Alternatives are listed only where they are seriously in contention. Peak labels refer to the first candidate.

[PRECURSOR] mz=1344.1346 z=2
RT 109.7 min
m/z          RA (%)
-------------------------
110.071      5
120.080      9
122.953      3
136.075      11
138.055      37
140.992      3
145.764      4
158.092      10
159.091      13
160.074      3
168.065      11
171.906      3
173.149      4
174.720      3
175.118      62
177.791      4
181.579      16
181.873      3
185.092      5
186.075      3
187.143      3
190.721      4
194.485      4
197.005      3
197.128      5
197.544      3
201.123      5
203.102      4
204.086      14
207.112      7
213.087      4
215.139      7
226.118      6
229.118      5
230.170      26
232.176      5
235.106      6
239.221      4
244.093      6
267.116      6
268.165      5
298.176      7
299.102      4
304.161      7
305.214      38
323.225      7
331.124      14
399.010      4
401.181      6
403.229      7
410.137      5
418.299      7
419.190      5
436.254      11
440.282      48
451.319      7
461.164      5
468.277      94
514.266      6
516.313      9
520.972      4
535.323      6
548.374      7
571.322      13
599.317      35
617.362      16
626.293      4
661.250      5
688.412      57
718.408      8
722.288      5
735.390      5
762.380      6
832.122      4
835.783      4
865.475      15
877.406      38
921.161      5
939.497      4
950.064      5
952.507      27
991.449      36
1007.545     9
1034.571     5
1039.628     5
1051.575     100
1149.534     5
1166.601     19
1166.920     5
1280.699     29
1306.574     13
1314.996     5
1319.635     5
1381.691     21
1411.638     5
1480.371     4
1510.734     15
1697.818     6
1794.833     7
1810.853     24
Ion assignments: 175.118 y1 +R, 304.161 y2 +E, 403.229 y3 +V, 516.313 y4 +L, 617.362 y5 +T, 718.408 y6 +T, 865.475 y7 +F, 952.507 y8 +S, 1051.575 y9 +V, 1166.601 y10 +D, 1381.691 y12 +SQ, 1510.734 y13 +E, 1810.853 y15 +NW, 468.277 b1 +[TMTpro]-Y, 599.317 b2 +M, 762.380 b3 +Y, 877.406 b4 +D, 991.449 b5 +N, 1306.574 b7 +WE, 158.092 y1-NH3, 440.282 a1, 571.322 a2, 185.092 int. TT-H2O, 187.143 int. TL-CO, 197.128 int. TL-H2O, 201.123 int. VE-CO, 203.102 int. TT, 207.112 int. SF-CO, 215.139 int. TL, 229.118 int. VE, 235.106 int. SF, 244.093 int. QD, 331.124 int. SQD, 410.137 int. MYD, 120.080 imm(F), 136.075 imm(Y), 159.091 imm(W), 305.214 tag ion
Sequences that fit:
* [TMTpro]-YMYDNWESQDVSFTTLVER (99%)
Modified residues: a TMTpro tag on the N-terminus | Theoretical neutral mass: 2686.2546 Da | Mass error: +0.0 ppm | Share of listed intensity explained: 63% | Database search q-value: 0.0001 | Organism: Mus musculus

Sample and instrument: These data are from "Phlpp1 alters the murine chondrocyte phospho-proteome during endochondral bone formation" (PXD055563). Source organism: Mus musculus. Recorded for this sample: material: chondrocytes; extract: total protein (unenriched); fraction: 10. Digestion enzyme: trypsin. Acquisition instrument: Orbitrap Fusion Lumos.